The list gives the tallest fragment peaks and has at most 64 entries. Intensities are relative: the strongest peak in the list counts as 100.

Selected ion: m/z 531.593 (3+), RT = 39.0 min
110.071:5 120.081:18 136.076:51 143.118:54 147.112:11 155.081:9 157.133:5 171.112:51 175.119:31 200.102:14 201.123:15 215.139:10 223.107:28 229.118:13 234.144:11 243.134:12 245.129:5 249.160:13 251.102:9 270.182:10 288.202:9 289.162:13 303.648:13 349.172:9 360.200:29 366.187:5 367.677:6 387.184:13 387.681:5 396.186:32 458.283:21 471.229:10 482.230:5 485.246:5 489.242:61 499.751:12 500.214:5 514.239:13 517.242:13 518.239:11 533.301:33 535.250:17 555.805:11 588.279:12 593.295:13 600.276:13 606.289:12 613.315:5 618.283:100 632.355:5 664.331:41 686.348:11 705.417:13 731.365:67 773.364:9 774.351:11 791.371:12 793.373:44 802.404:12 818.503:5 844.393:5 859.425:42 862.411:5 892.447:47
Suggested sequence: QAYTAAQGALEEANR
Posterior probability: 0.99
Modified residues: none | Calculated monoisotopic mass: 1591.7590 Da | Bond coverage: 11 of 14 | Protein: ATP synthase epsilon chain (atpC, P26533) | Protein's organism: Synechocystis sp. | Neutral mass: 1591.757 Da | Order not shown by the fragments: Q1-A2, Y3-A5
Peak assignments: 175.119 y1 | 289.162 y2 | 360.200 y3 | 489.242 y4 | 618.283 y5 | 731.365 y6 | 366.187 y6++ | 802.404 y7 | 859.425 y8 | 200.102 b2 | 535.250 b5 | 606.289 b6 | 791.371 b8 | 862.411 b9 | 471.229 y4-H2O | 600.276 y5-H2O | 485.246 y9-H2O++ | 517.242 b5-H2O | 588.279 b6-H2O | 773.364 b8-H2O | 844.393 b9-H2O | 215.139 internal-LE-CO | 243.134 internal-LE | 136.076 Imm-Y

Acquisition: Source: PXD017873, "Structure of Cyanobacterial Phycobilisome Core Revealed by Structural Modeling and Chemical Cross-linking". Source species: Synechocystis sp. PCC 6803 substr. GT-S. The proteins underwent trypsin digestion. Acquisition instrument: Q Exactive HF.